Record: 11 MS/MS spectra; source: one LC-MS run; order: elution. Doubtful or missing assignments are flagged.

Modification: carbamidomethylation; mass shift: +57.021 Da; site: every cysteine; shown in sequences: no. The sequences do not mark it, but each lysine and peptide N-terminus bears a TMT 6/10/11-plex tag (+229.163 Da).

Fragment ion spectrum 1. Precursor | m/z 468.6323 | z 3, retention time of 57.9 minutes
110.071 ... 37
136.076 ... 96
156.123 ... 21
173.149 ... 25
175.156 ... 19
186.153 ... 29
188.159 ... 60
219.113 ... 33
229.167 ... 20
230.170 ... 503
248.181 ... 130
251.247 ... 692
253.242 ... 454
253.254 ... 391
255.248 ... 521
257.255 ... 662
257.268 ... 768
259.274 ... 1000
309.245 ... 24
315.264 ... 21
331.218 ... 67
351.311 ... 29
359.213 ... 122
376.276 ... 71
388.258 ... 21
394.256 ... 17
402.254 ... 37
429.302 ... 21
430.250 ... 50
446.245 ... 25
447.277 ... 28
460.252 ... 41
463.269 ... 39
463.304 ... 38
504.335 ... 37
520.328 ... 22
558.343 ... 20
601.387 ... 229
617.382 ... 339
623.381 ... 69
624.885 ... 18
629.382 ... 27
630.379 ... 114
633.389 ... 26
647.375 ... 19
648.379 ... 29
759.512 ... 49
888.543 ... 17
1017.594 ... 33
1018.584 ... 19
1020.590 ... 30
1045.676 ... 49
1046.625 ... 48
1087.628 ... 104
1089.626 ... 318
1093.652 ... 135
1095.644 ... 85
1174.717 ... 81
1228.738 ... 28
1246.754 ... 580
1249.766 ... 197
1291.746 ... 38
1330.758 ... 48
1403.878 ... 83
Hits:
#1 EKSPGAK, about even
Measured neutral mass: 1402.875 Da
Assigned peaks: y1 (376.276), y3 (504.335), y4 (601.387), y6 (1045.676), b1 (359.213), b3++ (402.254), y2-H2O (429.302), a1 (331.218), precursor (1403.878), tag ion (230.170)

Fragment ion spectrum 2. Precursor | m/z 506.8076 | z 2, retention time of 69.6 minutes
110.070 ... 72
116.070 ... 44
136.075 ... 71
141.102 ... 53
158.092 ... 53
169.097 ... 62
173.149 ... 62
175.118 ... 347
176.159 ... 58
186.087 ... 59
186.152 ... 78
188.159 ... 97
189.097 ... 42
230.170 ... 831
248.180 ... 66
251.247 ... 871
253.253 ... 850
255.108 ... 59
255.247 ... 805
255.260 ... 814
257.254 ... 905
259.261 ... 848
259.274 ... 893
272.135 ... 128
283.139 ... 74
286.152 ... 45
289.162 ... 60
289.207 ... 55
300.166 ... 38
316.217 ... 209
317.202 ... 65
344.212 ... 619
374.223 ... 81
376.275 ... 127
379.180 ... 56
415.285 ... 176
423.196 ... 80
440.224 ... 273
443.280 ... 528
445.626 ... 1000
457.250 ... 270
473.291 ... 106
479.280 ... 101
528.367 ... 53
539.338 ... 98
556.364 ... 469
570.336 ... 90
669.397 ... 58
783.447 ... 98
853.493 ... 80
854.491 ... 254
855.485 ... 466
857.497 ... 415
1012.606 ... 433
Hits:
#1 NVLPANR, more likely than not
Measured neutral mass: 1011.601 Da
Assigned peaks: y1 (175.118), y2 (289.162), y4 (457.250), y5 (570.336), y6 (669.397), b1 (344.212), b2 (443.280), b3 (556.364), y1-NH3 (158.092), y2-NH3 (272.135), y4-NH3 (440.224), b3-NH3 (539.338), a1 (316.217), a2 (415.285), a3 (528.367), precursor (1012.606), int. PAN (283.139), tag ion (230.170)

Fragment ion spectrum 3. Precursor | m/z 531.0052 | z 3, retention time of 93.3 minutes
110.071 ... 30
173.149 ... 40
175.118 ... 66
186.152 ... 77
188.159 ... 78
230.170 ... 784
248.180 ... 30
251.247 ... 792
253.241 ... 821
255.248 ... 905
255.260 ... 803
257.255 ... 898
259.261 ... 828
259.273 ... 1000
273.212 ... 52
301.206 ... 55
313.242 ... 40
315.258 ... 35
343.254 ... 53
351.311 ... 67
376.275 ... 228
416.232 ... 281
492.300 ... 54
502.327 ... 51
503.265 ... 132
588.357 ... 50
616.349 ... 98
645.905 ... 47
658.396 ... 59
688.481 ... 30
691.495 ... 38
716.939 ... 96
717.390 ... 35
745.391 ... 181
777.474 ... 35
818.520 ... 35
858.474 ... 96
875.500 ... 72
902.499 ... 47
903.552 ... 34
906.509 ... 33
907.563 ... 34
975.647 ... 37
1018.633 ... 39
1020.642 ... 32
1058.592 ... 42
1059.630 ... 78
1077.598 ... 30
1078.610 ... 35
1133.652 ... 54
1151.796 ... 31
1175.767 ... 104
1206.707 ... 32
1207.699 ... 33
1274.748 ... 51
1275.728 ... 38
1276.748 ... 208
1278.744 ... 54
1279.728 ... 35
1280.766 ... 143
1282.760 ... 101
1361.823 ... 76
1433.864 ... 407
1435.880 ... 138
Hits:
#1 ADSIELKK, highly likely
Theoretical neutral mass: 1589.9961 Da; Matched intensity: 19%; Measured neutral mass: 1589.994 Da; Residues the ladder does not order: none
Assigned peaks: y1 (376.275), y6 (1175.767), y7++ (645.905), b1 (301.206), b2 (416.232), b3 (503.265), b4 (616.349), b5 (745.391), b6 (858.474), a1 (273.212), a4 (588.357), a5 (717.390), tag ion (230.170)

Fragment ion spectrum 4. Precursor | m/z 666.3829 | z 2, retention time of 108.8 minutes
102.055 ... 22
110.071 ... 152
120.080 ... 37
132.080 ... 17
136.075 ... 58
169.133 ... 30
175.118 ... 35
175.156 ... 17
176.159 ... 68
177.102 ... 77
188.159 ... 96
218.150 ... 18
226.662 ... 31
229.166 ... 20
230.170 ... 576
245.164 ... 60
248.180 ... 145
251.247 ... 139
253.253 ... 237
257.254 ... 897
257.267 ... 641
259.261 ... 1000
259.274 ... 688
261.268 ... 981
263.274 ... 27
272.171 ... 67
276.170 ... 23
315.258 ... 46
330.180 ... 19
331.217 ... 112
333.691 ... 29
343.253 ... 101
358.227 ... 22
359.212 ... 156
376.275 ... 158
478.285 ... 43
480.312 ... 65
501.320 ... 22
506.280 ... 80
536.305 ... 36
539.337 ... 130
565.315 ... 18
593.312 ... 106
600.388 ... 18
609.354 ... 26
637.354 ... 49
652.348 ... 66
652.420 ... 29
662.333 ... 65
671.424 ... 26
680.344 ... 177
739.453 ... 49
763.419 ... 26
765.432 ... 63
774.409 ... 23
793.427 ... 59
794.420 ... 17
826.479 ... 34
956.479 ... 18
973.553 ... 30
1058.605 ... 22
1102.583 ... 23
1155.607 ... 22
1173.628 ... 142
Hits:
#1 EFSSIYK, highly likely
Theoretical neutral mass: 1330.7538 Da; Matched intensity: 25%; Measured neutral mass: 1330.751 Da; Residues the ladder does not order: none
Assigned peaks: y1 (376.275), y2 (539.337), y3 (652.420), y4 (739.453), y5 (826.479), y6 (973.553), b1 (359.212), b2 (506.280), b3 (593.312), b4 (680.344), b5 (793.427), b4-H2O (662.333), a1 (331.217), a2 (478.285), a3 (565.315), a4 (652.348), a5 (765.432), imm E (102.055), imm F (120.080), imm Y (136.075), tag ion (230.170)

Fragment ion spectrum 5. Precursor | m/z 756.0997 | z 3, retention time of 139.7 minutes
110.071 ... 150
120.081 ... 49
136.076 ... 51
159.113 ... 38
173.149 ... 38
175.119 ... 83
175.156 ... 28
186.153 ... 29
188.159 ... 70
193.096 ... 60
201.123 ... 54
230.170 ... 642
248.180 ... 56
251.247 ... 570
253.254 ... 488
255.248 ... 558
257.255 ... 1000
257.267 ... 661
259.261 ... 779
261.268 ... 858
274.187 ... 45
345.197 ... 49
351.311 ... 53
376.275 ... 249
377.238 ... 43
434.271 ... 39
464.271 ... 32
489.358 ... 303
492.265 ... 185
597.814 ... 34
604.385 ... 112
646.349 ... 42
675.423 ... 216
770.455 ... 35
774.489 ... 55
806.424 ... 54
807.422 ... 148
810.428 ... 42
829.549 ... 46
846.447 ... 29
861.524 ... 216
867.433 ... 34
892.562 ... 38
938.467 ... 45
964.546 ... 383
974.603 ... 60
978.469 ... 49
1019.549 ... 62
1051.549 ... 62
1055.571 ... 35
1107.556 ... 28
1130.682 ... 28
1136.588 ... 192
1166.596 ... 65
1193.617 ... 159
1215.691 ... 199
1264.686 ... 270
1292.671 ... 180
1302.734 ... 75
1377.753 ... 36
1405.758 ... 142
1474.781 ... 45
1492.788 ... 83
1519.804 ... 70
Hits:
#1 FDKNGDGVISVADLK with an M+1 precursor, highly likely
Theoretical neutral mass: 2264.2985 Da; Matched intensity: 22%; Measured neutral mass: 2265.277 Da (M+1 peak); Residues the ladder does not order: K3-N4, G5-V8
Assigned peaks: y1 (376.275), y2 (489.358), y3 (604.385), y4 (675.423), y5 (774.489), y6 (861.524), y7 (974.603), y11 (1302.734), b1 (377.238), b2 (492.265), b8++ (646.349), b10-NH3 (1474.781), a2 (464.271), imm F (120.081), tag ion (230.170)

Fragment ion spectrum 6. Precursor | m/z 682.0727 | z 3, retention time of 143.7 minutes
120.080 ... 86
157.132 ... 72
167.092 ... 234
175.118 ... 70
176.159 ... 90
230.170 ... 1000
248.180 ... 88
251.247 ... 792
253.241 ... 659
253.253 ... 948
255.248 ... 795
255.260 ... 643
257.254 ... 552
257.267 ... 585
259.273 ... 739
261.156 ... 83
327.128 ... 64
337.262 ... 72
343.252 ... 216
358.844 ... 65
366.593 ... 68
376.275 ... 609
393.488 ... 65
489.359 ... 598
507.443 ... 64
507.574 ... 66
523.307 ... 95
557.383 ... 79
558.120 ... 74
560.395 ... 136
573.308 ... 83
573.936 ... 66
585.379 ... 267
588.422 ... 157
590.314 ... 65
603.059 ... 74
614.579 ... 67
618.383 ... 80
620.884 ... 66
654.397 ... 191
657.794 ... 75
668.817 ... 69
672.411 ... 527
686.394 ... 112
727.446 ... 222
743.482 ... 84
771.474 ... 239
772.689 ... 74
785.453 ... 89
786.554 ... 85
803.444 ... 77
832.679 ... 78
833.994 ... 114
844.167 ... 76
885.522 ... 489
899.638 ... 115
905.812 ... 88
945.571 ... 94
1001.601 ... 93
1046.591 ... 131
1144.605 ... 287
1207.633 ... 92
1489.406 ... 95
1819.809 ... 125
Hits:
#1 LIESVNIGGTENVIK, almost certain
Theoretical neutral mass: 2043.1982 Da; Matched intensity: 32%; Measured neutral mass: 2043.196 Da; Residues the ladder does not order: I2-E3, G8-N12
Assigned peaks: y1 (376.275), y2 (489.359), y3 (588.422), y8 (1046.591), b1 (343.252), b3 (585.379), b4 (672.411), b5 (771.474), b6 (885.522), b4-H2O (654.397), a3 (557.383), a5 (743.482), tag ion (230.170)

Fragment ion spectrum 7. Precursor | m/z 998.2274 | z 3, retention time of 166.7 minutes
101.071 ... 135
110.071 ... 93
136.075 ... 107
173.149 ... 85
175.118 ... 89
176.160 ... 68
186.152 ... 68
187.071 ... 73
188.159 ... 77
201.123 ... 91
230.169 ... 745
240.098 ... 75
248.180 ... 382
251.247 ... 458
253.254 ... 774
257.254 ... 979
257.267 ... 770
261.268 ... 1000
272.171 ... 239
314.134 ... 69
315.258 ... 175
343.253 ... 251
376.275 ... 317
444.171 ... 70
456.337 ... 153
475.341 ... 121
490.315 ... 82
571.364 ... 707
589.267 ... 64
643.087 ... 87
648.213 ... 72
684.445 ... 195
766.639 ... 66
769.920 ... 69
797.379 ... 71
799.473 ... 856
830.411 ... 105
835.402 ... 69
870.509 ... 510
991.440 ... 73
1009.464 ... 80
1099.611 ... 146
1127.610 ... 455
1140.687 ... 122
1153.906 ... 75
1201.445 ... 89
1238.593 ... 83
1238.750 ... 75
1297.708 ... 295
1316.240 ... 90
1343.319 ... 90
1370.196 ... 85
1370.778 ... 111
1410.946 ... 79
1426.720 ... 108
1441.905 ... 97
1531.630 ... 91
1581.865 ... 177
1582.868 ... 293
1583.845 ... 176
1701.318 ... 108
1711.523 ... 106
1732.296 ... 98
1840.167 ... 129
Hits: no peptide assigned
Measured neutral mass: 2991.660 Da

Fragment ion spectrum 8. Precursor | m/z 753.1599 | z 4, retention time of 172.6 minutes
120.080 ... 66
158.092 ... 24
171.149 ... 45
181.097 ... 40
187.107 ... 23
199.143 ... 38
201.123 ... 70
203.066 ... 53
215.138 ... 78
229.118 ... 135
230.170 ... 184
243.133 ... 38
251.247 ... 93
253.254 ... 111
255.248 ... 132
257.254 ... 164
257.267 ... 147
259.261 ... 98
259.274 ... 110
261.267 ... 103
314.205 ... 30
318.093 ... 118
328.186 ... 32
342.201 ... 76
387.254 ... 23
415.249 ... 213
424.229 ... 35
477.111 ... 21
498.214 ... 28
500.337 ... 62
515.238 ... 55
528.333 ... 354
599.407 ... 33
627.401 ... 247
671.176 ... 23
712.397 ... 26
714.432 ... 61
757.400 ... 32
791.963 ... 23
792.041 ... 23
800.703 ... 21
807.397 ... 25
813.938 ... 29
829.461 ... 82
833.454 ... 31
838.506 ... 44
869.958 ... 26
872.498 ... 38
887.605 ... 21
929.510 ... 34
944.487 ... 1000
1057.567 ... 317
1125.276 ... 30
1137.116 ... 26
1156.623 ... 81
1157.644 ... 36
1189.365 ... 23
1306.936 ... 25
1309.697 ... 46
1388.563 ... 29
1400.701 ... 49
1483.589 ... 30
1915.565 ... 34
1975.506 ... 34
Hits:
#1 QGVISASHISEDSENVPIKAGWAR, about even
Measured neutral mass: 3008.610 Da
Assigned peaks: y15++ (944.487), b2 (415.249), b4 (627.401), b5 (714.432), b7 (872.498), y1-NH3 (158.092), a2 (387.254), a4 (599.407), tag ion (230.170)

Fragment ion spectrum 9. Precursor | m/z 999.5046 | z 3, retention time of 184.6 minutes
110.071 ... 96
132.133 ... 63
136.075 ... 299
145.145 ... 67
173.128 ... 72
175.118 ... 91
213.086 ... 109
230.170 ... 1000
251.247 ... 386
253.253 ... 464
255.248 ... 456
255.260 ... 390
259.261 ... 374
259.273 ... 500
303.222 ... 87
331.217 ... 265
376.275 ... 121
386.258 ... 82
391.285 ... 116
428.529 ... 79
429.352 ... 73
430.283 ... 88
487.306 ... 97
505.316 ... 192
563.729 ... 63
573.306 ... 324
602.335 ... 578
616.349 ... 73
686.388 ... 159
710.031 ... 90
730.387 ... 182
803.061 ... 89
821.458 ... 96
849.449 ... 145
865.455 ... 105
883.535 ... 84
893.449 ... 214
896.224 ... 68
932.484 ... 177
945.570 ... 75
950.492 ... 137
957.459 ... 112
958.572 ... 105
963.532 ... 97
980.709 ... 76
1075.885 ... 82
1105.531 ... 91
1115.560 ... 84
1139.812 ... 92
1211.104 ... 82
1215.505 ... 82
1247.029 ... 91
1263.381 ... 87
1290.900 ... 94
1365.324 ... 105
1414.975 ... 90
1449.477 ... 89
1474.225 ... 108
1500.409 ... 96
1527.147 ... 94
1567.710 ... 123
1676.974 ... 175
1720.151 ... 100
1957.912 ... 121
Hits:
#1 EVDIYTVQLDDLSFTAPFHLQCR, more likely than not
Measured neutral mass: 2995.492 Da
Assigned peaks: y1 (175.118), y7 (957.459), b3 (573.306), b4 (686.388), b5 (849.449), b6 (950.492), b19++ (1211.104), b6-H2O (932.484), a1 (331.217), a2 (430.283), a5 (821.458), imm H (110.071), imm Y (136.075), tag ion (230.170)

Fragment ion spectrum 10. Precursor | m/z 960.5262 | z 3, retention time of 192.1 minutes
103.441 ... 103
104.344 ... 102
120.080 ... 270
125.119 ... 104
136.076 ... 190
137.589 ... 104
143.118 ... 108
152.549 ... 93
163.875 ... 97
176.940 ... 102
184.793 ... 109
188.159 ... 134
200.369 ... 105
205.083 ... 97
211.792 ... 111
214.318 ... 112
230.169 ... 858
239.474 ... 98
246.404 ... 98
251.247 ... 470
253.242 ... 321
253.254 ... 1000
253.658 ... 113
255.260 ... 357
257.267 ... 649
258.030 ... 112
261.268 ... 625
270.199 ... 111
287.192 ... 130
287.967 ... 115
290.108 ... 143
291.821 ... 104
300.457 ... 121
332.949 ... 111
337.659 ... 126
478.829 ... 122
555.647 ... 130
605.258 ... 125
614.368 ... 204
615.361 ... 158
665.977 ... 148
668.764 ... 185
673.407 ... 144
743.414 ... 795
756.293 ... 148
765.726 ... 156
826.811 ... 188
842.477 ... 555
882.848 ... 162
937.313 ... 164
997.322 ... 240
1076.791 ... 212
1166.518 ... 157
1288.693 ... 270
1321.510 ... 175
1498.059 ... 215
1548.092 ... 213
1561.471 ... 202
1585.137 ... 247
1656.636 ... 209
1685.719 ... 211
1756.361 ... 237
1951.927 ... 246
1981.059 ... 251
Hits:
#1 GLVDEVFNNAIDALSDEDKK, less likely
Measured neutral mass: 2878.557 Da
Assigned peaks: b1 (287.192), b4 (614.368), b5 (743.414), b6 (842.477), b10 (1288.693), imm F (120.080), tag ion (230.169)

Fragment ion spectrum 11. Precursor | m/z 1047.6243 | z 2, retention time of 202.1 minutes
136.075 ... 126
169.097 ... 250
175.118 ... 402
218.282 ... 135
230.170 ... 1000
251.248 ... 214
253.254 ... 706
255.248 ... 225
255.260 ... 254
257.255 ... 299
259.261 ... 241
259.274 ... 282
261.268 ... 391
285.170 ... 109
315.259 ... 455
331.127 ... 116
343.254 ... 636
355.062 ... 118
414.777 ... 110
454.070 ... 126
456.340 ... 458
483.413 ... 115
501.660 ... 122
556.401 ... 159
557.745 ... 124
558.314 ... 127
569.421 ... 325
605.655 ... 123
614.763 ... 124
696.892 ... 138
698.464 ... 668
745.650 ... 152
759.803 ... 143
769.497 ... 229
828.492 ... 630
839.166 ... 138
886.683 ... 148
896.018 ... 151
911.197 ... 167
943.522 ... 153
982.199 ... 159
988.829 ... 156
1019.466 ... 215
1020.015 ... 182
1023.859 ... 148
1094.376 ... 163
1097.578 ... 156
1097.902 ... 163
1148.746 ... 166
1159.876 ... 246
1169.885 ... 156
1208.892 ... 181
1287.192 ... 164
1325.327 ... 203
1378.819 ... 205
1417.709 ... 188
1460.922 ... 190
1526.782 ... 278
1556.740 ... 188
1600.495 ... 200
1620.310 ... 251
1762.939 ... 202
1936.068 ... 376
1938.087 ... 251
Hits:
#1 LLLEAPAITDNALEILR, highly likely
Theoretical neutral mass: 2093.2299 Da; Matched intensity: 33%; Measured neutral mass: 2093.234 Da; Residues the ladder does not order: P6-T9, N11-L16
Assigned peaks: y1 (175.118), y7 (828.492), y8 (943.522), b1 (343.254), b2 (456.340), b3 (569.421), b4 (698.464), b5 (769.497), a1 (315.259), int. TDN (331.127), tag ion (230.170)

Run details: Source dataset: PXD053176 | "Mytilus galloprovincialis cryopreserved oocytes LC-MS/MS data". The biological source of the sample is Mytilus galloprovincialis. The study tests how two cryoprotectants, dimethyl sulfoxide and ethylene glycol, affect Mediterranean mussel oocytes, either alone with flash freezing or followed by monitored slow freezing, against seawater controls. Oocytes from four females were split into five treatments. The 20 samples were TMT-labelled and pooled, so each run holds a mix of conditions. Conditions of this sample: material: oocytes; multiplexed conditions: seawater control, DMSO 1.5 M, ethylene glycol 1.5 M, each cryoprotectant with flash freezing or monitored slow freezing; fraction: 5. Digestion enzyme: trypsin. The experiment used LTQ Orbitrap Elite as its mass spectrometer.